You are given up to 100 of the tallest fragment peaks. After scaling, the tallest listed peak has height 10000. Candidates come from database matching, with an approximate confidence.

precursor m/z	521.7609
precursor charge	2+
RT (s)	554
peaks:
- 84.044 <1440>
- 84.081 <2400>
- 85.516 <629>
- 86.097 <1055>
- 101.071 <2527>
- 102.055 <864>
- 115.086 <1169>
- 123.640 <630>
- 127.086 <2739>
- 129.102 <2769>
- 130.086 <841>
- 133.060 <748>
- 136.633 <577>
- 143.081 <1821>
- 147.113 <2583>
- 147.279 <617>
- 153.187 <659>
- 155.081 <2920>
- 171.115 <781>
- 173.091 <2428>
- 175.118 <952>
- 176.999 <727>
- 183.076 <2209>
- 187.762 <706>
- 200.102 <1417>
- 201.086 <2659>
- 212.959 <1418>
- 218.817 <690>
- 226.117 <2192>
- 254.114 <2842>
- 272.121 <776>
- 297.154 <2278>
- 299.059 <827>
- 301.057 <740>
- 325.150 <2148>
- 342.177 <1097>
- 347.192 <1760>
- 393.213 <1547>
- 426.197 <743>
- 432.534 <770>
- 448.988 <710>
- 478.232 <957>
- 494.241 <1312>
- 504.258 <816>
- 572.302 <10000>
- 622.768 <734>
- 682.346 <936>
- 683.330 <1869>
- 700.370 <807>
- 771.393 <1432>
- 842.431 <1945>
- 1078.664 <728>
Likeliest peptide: EAAAQPQAEK
Estimated confidence: 99%
Mods: none; Calculated mass: 1041.5091 Da; Error: -1.8 ppm; From protein: TBC1 domain family member 20 (TBC1D20, Q2T9Q1); Location: 310-319; Observed mass: 1041.507 Da; Order not fixed by the main ion series: E1-A2, P6-Q7, A8-E9
Ion assignments:
Imm-E-H2O	84.044
Imm-K-NH3	84.081
Imm-Q	101.071
a1	102.055
int. AA-CO	115.086
y1-H2O	129.102
y1-NH3	130.086
int. AA	143.081
y1	147.113
a2	173.091
b2-H2O	183.076
int. AQ	200.102
b2	201.086
int. QP	226.117
b3-H2O	254.114
b3	272.121
int. AQP	297.154
b4-H2O	325.150
y6-NH3^2	342.177
y3	347.192
int. PQAE	426.197
y5	572.302
y6-H2O	682.346
y6-NH3	683.330
y6	700.370
y7	771.393
y8	842.431

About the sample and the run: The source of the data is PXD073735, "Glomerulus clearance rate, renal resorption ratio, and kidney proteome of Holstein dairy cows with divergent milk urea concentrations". Source organism: Bos taurus. Sample details: strain: German Holstein; material: kidney cortex and medulla; medium: total mixed ration, 15% crude protein. Digestion of the proteins employed trypsin. Spectrometer: Q Exactive HF.